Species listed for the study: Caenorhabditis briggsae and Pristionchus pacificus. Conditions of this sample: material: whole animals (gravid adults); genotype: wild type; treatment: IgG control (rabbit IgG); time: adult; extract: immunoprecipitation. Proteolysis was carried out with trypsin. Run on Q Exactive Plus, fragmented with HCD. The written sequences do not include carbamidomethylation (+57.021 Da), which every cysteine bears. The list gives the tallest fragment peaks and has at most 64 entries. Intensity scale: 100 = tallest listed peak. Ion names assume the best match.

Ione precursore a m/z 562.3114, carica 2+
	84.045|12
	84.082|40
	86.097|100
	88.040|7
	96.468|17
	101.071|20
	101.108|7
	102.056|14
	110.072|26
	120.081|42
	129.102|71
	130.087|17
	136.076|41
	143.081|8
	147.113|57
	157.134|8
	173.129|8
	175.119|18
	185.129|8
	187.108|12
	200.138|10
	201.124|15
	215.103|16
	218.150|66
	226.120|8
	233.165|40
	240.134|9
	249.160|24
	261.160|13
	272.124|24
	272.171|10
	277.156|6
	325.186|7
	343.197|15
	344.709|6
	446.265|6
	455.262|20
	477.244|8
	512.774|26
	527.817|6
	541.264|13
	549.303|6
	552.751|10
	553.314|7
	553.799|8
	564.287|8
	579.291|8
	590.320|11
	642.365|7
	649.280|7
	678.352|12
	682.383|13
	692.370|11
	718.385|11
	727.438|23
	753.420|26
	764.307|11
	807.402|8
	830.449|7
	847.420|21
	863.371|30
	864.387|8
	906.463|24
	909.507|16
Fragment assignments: 147.11 (y1) | 218.15 (y2) | 446.27 (y4) | 682.38 (y6) | 753.42 (y7) | 909.51 (y9) | 455.26 (y9²⁺) | 512.77 (y10²⁺) | 215.10 (b2) | 272.12 (b3) | 579.29 (b6) | 678.35 (b7) | 906.46 (b9) | 129.10 (y1-H2O) | 130.09 (y1-NH3) | 200.14 (y2-H2O) | 201.12 (y2-NH3) | 187.11 (a2) | 553.31 (parent-H2O²⁺) | 553.80 (parent-NH3²⁺) | 84.08 (imm. K-NH3) | 86.10 (imm. L/I) | 88.04 (imm. D) | 101.11 (imm. K) | 110.07 (imm. H)
Proposed sequence: VDGVAHVIDAK, probability 99%
Theoretical neutral mass: 1122.6033 Da
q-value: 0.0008
Protein match: Dynein heavy chain, cytoplasmic (WBGene00100756, A0A2A6BMW6)
Organism: Pristionchus pacificus
Order not shown by the fragments: I8-D9